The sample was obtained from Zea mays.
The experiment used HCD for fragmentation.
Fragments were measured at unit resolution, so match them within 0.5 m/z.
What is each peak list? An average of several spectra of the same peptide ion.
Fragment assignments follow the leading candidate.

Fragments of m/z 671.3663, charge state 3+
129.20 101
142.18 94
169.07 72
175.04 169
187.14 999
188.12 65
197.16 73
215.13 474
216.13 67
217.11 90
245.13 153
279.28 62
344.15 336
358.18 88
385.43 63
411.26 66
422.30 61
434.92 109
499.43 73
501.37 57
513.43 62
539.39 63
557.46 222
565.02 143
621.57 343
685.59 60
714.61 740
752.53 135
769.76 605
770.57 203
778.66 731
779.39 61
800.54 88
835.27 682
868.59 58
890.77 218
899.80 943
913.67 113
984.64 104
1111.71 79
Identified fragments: 175.04 -> y1; 557.46 -> y4; 279.28 -> y4++; 385.43 -> y6++; 868.59 -> y7; 434.92 -> y7++; 565.02 -> y9++; 621.57 -> y10++; 714.61 -> y12++; 778.66 -> y13++; 835.27 -> y14++; 899.80 -> y15++; 215.13 -> b2; 344.15 -> b3; 539.39 -> y4-H2O; 752.53 -> y6-NH3; 1111.71 -> y9-NH3; 890.77 -> y15-H2O++; 197.16 -> b2-H2O; 187.14 -> a2
Sequence: DVEIQSVIMEVPDILRR
Assignment confidence: 0.99
Theoretical neutral mass: 2011.0772 Da
Share of listed intensity explained: 74%
Residues whose order the peaks leave open: D1-V2, S6-V7, M9-E10, P12-D13, I14-R16